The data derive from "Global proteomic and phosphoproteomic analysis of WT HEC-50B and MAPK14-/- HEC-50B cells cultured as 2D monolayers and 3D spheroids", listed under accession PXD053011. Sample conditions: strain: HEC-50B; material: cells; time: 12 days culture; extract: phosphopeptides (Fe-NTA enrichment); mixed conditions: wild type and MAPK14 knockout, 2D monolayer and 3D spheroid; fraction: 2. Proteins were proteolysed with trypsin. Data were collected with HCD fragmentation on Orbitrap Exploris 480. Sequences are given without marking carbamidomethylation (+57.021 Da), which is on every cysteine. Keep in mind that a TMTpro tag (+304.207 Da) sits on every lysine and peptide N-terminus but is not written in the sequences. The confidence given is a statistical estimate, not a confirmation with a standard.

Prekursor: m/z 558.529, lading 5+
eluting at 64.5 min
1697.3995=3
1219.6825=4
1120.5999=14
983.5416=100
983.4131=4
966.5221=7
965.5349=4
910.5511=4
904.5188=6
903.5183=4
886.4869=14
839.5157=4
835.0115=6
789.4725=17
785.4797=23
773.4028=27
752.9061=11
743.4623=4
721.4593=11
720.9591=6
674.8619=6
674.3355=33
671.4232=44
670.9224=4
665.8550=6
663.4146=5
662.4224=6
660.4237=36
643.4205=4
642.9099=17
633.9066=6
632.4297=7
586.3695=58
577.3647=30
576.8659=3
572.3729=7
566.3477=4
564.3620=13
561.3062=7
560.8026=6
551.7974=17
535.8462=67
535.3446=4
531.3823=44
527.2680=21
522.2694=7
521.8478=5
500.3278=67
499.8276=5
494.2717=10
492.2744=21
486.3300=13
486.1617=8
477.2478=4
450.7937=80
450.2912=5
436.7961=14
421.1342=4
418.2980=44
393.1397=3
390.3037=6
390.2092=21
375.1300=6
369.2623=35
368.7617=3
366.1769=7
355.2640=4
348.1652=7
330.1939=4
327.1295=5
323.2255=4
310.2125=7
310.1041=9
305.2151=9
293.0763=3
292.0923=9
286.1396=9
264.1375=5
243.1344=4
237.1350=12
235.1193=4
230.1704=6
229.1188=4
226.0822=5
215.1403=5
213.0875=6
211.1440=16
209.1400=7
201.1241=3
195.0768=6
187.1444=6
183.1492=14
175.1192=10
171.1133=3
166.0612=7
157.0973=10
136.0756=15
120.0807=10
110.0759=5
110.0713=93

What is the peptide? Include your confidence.
KYVATLGVEVHPLVFHTNR (confidence 99%)

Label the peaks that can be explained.
ion	m/z
y1	175.1192
y3	390.2092
y4	527.2680
y4++	264.1375
y5	674.3355
y6	773.4028
y7	886.4869
y8	983.5416
y8++	492.2744
y9	1120.5999
y9++	560.8026
y11++	674.8619
y13++	752.9061
b1++	369.2623
b2++	450.7937
b3++	500.3278
b4++	535.8462
b5++	586.3695
b6++	642.9099
b7++	671.4232
b8++	720.9591
b9++	785.4797
b10++	835.0115
y8-H2O	965.5349
y8-NH3	966.5221
y9-H2O++	551.7974
y11-H2O++	665.8550
b5-H2O++	577.3647
b6-H2O++	633.9066
b7-H2O++	662.4224
int GV	157.0973
int VA	171.1133
int PL-CO	183.1492
int TL-CO	187.1444
int VE-CO	201.1241
int VH-CO	209.1400
int PL	211.1440
int TL	215.1403
int VE	229.1188
int HP	235.1193
int VH	237.1350
int GVE	286.1396
int PLV	310.2125
int EVH-H2O	348.1652
int EVH	366.1769
immonium H	110.0713
immonium F	120.0807
immonium Y	136.0756
tag ion	305.2151
y9++ iso1	561.3062

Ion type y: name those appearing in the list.
y1, y3, y4, y5, y6, y7, y8, y9, y11 and y13.

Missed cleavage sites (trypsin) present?
1, namely after K1.